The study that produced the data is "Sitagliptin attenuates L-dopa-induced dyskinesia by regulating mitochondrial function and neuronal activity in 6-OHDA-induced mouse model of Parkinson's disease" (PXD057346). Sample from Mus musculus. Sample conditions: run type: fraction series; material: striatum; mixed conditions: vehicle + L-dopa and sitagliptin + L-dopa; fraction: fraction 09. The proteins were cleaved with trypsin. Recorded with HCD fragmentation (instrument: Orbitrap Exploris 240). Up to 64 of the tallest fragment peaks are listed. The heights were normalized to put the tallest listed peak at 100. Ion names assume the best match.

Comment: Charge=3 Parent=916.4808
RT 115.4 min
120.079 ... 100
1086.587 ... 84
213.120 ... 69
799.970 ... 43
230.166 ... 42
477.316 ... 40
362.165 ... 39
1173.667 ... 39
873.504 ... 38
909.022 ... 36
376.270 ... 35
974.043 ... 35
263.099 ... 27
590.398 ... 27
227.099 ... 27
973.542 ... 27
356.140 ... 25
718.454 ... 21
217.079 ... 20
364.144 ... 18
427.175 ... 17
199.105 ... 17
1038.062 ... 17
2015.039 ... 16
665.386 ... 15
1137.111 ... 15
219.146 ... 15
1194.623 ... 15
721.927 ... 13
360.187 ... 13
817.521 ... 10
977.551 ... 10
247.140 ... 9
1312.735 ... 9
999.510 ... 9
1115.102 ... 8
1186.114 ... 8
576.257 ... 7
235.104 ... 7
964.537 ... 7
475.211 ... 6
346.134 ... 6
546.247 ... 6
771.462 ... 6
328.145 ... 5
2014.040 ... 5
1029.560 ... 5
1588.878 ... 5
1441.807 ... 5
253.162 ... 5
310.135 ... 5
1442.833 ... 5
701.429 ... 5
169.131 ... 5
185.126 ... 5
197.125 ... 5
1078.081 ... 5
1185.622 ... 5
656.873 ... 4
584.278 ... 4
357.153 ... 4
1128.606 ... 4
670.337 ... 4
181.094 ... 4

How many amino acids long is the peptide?
A total of 22 residues.

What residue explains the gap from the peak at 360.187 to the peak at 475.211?
A difference of 115.024 is observed; it matches aspartate (D), residue mass 115.027.

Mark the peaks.
y1 +K[TMT6plex] 376.270, y2 +T 477.316, y3 +L 590.398, y4 +Q 718.454, y5 +V 817.521, y6 +C[Carbamidomethyl] 977.551, y8 +PV 1173.667, y9++ +R 665.386, y10++ +L 721.927, y11++ +V 771.462, y12++ +G 799.970, y13++ +F 873.504, y14++ +A 909.022, y15++ +E 973.542, y16++ +E 1038.062, y17++ +P 1086.587, y18++ +T 1137.111, y19++ +D 1194.623, b2 +[Acetyl]-AV 213.120, b3 +F 360.187, b4 +D 475.211, b5 +T 576.257, y4-NH3 701.429, y9-NH3 1312.735, y9-NH3++ 656.873, y15-H2O++ 964.537, y17-NH3++ 1078.081, y18-NH3++ 1128.606, y19-H2O++ 1185.622, y19-NH3++ 1186.114, a2 185.126, internal PV-CO 169.131, internal TP-H2O 181.094, internal PV 197.125, internal TP 199.105, internal DT 217.079, internal VF-CO 219.146, internal PE 227.099, internal FD-CO 235.104, internal VF 247.140, internal FD 263.099, internal TPE-H2O 310.135, internal TPE 328.145, internal FDT-H2O 346.134, internal PEE 356.140, internal PVC[Carbamidomethyl] 357.153, internal VFD 362.165, internal FDT 364.144, internal PEEA 427.175, internal PVC[Carbamidomethyl]VQ 584.278, Imm-F 120.079, intact tag 230.166, y15++ 13C 974.043

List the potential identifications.
1. [Acetyl]-AVFDTPEEAFGVLRPVC[Carbamidomethyl]VQLTK[TMT6plex]: firm, 99%